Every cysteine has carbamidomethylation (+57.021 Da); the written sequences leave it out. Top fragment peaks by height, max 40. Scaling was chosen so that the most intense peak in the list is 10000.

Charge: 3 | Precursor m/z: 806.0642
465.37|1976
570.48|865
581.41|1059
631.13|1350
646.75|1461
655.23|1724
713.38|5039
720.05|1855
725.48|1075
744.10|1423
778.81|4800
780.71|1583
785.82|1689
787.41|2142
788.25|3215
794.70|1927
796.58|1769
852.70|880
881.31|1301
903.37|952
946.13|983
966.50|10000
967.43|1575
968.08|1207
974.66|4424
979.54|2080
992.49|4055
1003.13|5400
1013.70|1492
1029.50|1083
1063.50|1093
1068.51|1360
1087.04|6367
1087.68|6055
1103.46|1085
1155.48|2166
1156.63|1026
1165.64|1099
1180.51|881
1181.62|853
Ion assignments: none
Candidates: unidentified

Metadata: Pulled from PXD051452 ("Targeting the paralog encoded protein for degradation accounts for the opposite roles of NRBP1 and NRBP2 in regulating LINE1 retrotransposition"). Sample source (organism): Homo sapiens. Experimental condition: strain: MCF-7; material: cells; extract: immunoprecipitate, in-gel trypsin digest. Digestion was done with trypsin. Fragment m/z values are accurate only to about 0.5.